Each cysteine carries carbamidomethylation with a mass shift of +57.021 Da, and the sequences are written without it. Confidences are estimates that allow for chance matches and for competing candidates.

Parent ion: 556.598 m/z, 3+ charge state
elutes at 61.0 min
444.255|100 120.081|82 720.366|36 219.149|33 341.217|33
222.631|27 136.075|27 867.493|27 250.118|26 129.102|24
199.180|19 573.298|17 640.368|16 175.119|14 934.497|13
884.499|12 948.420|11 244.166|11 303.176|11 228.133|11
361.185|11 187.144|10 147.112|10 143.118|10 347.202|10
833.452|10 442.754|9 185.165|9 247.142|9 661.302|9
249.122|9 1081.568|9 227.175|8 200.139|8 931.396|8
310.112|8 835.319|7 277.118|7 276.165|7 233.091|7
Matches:
  NYGDHFTIFEPATR (prob. 99%)
Elemental formula: C76H106N20O23
Share of listed intensity explained: 59%
Cleavages seen: 9 of 13
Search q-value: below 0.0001
Protein match: Isopropylmalate dehydrogenase-like domain-containing protein (100115918, A0A7M7G1W7)
Residues: 297-310
Species: Nasonia vitripennis
Precursor neutral mass: 1666.772 Da
Order taken from the database: N1-H5
Interpreted peaks:
444.255|100[y(4)] 120.081|82[imm. F] 720.366|36[y(6)] 219.149|33[?] 341.217|33[?]
222.631|27[y(4)++] 136.075|27[imm. Y] 867.493|27[?] 250.118|26[a(2)] 129.102|24[?]
199.180|19[?] 573.298|17[y(5)] 640.368|16[?] 175.119|14[y(1)] 934.497|13[y(8)]
884.499|12[?] 948.420|11[b(8)] 244.166|11[?] 303.176|11[?] 228.133|11[?]
361.185|11[?] 187.144|10[?] 147.112|10[?] 143.118|10[?] 347.202|10[y(3)]
833.452|10[y(7)] 442.754|9[?] 185.165|9[?] 247.142|9[?] 661.302|9[b(11)++]
249.122|9[int. FT] 1081.568|9[y(9)] 227.175|8[?] 200.139|8[?] 931.396|8[b(8)-NH3]
310.112|8[int. GDH] 835.319|7[?] 277.118|7[int. FE] 276.165|7[y(2)] 233.091|7[?]

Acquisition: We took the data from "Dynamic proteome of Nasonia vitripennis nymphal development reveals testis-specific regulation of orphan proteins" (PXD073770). The sample was taken from Nasonia vitripennis. Digestion of the proteins employed trypsin. Spectrometer: Q Exactive HF.